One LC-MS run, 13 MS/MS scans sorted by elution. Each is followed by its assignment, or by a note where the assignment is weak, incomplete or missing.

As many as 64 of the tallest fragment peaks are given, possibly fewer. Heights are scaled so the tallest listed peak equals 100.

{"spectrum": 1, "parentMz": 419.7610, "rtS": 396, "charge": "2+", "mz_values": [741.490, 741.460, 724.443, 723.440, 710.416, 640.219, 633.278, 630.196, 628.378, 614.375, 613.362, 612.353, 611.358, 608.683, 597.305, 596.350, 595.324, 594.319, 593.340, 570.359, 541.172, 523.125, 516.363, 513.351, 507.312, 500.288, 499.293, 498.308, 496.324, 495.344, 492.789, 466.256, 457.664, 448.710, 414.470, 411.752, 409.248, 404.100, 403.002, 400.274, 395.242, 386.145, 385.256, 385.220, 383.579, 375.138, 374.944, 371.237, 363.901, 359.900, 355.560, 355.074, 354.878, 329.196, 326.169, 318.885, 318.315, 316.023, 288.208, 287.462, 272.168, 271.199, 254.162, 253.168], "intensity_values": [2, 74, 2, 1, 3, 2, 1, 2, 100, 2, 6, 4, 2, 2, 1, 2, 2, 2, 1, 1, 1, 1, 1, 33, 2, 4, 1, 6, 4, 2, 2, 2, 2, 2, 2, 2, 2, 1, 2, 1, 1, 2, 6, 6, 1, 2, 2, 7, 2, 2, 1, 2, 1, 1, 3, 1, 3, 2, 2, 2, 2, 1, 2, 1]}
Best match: unassigned

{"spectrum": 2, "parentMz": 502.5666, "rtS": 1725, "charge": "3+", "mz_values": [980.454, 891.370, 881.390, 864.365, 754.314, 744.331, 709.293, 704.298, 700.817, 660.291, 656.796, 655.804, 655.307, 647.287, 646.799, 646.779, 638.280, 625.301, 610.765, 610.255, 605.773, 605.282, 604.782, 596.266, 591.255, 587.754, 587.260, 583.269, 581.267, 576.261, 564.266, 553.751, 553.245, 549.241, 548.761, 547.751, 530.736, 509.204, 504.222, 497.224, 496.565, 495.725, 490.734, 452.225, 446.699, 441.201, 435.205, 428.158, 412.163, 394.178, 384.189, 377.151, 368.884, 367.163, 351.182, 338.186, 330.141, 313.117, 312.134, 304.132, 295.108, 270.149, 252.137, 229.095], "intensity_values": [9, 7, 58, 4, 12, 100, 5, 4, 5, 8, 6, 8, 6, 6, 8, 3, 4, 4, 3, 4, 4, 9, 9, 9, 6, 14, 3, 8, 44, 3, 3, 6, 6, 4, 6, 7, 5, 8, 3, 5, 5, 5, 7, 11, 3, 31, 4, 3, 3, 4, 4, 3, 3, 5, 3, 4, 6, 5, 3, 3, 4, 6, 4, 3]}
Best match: none found

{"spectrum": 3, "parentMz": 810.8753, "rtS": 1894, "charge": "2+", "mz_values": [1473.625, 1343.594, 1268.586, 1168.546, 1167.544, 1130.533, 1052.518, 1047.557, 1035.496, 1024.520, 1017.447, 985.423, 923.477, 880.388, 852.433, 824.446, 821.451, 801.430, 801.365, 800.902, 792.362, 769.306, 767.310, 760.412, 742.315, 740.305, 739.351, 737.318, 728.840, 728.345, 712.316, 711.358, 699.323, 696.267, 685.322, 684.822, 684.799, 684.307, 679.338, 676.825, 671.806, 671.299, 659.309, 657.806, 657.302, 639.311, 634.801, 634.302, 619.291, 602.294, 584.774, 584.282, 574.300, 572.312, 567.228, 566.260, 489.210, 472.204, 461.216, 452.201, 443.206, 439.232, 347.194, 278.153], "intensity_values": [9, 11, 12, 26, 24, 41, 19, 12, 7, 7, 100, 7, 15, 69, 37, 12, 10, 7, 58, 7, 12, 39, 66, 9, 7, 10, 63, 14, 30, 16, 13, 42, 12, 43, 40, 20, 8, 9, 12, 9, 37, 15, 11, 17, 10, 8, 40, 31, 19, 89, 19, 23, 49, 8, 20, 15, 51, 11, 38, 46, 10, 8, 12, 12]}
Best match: unidentified
Part of the spectrum fits: YSTHLHLAEDC(+71.04)MK [z=2] - y2 278.153, y3 452.201, b4 489.210, y4 567.228, b5 602.294, y5 696.267, b6 739.351, y6 767.310, b7 852.433, y7 880.388, b8 923.477, y8 1017.447, b9 1052.518, y9 1130.533, b10 1167.544

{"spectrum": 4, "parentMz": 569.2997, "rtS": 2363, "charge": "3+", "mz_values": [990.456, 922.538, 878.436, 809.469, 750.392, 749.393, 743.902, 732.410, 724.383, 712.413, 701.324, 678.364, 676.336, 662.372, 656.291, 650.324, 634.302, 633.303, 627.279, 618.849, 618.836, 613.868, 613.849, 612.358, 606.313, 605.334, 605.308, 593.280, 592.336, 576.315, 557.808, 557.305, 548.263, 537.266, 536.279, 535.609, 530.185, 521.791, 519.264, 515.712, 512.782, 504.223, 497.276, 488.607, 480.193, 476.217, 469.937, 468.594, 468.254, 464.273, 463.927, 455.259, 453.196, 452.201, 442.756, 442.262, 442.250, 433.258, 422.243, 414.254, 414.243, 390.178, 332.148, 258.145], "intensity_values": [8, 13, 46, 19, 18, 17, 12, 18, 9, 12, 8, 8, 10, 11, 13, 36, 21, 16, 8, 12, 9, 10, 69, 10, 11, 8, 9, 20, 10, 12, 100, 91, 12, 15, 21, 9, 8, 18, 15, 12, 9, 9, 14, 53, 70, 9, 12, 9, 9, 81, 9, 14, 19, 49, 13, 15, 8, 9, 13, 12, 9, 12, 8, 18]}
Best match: none found

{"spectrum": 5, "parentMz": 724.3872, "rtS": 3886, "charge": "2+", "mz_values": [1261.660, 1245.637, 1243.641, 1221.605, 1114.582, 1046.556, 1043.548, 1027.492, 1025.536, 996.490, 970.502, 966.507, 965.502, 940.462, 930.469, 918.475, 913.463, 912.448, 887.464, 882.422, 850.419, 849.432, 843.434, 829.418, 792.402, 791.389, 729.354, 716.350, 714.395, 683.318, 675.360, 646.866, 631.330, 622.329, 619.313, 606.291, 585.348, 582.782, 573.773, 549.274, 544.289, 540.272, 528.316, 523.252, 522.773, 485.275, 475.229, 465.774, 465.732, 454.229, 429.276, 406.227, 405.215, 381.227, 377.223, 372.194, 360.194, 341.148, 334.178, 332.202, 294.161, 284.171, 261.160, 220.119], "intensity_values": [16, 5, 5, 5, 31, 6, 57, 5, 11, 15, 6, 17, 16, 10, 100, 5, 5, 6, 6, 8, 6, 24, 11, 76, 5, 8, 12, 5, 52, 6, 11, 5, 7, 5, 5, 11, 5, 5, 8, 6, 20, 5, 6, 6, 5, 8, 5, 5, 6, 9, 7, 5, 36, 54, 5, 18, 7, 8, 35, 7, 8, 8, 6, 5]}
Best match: no confident match

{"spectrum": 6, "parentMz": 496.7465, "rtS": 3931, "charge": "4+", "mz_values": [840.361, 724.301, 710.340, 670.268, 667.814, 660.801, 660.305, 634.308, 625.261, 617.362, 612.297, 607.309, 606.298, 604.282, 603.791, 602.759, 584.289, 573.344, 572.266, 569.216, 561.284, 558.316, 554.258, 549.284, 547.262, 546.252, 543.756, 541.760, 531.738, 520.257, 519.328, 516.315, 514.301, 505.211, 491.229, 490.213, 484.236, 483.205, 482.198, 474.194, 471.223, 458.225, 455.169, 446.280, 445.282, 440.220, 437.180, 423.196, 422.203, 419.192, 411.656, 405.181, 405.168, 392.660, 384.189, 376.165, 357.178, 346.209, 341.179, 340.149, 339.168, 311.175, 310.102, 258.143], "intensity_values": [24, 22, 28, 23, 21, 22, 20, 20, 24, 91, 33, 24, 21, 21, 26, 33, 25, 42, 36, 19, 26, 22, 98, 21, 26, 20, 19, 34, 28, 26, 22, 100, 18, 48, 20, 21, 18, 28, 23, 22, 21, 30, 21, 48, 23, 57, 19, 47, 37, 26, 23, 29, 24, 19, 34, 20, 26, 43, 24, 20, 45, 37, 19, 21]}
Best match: no peptide assigned

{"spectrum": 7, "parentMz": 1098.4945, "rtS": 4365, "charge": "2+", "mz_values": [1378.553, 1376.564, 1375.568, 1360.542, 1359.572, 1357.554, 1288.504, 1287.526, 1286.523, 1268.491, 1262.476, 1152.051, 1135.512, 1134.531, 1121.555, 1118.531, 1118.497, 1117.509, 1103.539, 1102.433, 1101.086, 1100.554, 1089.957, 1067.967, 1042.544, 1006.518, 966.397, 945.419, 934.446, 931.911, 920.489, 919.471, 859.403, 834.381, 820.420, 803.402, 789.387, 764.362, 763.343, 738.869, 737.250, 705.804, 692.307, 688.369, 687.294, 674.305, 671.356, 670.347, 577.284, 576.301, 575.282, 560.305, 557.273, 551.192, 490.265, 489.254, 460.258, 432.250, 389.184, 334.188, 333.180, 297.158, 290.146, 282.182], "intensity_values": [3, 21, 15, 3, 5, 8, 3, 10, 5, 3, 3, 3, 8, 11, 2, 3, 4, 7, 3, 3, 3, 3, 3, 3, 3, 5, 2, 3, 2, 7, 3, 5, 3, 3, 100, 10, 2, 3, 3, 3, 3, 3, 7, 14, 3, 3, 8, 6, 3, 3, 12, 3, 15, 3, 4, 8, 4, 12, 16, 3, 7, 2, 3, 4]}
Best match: no reliable match

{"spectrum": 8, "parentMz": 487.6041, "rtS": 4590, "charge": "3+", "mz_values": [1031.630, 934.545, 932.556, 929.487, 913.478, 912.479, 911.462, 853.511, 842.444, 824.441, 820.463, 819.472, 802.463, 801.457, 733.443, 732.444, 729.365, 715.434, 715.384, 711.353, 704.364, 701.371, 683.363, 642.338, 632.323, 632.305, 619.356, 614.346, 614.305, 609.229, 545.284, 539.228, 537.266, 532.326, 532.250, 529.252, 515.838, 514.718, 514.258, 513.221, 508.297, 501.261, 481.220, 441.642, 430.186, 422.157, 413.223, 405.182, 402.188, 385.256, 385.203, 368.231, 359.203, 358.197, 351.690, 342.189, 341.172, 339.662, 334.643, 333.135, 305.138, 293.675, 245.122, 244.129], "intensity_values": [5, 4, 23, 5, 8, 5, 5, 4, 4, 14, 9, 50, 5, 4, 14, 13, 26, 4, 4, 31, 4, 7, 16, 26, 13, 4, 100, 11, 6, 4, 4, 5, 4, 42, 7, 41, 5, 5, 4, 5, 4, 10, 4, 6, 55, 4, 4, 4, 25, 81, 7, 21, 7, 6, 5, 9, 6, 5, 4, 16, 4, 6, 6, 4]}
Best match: unidentified

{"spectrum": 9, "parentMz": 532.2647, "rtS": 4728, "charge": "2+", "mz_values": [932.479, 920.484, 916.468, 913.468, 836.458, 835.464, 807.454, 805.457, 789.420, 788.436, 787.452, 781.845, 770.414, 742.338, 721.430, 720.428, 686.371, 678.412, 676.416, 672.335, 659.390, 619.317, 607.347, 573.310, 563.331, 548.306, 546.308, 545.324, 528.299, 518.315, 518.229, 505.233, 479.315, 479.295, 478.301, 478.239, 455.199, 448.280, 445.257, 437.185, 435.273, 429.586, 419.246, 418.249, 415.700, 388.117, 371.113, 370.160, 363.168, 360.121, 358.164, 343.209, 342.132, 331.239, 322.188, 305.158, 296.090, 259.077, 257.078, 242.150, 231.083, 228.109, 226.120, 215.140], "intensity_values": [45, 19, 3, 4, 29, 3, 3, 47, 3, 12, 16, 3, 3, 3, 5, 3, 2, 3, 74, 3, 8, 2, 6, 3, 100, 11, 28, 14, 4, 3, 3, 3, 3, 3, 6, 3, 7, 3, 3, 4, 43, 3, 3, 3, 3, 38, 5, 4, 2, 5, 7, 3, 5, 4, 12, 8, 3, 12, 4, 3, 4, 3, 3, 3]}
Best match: no peptide assigned

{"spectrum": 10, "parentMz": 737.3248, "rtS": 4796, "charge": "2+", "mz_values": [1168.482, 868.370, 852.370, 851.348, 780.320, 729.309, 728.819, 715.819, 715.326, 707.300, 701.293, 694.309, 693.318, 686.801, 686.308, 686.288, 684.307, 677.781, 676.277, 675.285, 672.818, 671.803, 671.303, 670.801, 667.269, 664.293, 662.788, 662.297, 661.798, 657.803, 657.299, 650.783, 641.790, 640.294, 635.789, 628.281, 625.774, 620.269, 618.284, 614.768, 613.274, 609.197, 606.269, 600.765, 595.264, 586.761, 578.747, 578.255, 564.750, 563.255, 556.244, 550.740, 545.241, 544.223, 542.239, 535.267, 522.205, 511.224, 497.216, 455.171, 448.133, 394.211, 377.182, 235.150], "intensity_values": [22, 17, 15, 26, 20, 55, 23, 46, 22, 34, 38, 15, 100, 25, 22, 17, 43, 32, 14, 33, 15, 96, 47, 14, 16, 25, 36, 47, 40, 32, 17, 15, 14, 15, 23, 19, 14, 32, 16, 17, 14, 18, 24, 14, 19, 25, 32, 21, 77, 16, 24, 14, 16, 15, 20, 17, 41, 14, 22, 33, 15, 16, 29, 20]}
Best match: no confident match

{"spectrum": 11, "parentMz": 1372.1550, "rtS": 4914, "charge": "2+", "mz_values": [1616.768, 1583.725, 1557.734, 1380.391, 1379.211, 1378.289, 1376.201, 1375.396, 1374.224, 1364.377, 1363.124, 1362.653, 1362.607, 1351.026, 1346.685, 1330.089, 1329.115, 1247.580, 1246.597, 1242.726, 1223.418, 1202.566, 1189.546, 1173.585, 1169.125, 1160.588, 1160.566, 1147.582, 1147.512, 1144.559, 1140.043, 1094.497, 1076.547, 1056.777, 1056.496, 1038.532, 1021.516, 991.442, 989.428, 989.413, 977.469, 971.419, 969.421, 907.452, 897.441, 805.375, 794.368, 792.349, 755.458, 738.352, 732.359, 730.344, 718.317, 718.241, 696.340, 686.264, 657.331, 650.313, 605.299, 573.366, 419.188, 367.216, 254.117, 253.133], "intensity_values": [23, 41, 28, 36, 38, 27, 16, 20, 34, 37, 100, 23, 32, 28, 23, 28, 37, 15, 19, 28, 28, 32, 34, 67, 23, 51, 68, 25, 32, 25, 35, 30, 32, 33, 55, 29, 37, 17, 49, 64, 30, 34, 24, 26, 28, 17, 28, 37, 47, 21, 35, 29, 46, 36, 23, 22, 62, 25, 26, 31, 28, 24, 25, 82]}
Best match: no reliable match

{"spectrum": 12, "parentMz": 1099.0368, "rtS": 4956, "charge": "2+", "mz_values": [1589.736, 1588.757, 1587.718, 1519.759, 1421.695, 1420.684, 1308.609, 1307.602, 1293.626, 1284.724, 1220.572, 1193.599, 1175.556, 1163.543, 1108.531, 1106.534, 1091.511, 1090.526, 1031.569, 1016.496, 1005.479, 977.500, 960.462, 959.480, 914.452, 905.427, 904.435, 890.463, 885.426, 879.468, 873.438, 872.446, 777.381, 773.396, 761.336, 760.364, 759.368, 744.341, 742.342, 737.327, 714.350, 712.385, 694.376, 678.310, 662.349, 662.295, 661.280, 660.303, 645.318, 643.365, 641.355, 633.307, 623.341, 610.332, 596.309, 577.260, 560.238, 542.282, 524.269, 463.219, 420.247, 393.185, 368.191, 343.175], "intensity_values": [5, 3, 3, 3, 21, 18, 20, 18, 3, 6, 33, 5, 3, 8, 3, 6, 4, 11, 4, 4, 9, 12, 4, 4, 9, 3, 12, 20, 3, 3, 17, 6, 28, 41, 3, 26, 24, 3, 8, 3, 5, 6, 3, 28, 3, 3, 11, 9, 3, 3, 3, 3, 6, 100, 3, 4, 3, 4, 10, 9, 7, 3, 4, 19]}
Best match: VYEARLTEEETVC(+71.04)LDLDK, 0.50
Identified fragments:
463.219 → b4
759.368 → y6-H2O
760.364 → y6-NH3
777.381 → y6
959.480 → y8-H2O
960.462 → y8-NH3
977.500 → y8
1090.526 → precursor-NH3(2+)
1106.534 → y9
1220.572 → b10
1420.684 → b12
1421.695 → b12 13C

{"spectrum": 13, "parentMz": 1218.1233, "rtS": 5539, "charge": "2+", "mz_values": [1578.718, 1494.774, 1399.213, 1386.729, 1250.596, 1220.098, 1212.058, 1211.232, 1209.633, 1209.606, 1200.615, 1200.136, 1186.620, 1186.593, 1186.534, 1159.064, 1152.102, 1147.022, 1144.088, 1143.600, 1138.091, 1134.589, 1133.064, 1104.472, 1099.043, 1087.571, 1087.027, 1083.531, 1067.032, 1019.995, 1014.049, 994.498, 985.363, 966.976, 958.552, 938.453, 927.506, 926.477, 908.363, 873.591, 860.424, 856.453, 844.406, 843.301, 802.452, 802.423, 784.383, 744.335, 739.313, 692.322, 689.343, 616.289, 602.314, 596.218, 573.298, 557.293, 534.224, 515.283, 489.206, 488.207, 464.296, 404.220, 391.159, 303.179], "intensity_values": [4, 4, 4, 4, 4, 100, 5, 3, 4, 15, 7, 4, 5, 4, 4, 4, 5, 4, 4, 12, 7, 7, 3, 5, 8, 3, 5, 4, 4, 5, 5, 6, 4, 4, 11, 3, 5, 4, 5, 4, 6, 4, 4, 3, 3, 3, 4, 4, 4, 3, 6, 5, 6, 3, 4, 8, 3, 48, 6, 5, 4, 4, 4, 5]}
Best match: no confident match

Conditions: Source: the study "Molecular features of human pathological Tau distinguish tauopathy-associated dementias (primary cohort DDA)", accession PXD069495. Sample from Homo sapiens. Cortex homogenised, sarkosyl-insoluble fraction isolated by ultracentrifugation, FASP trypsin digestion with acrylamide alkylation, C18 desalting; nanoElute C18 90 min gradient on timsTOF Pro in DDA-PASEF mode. The sample: material: cerebral cortex; clinical group: chronic traumatic encephalopathy; extract: sarkosyl-insoluble fraction. The peptides result from digestion with trypsin. The mass spectrometer was timsTOF Pro.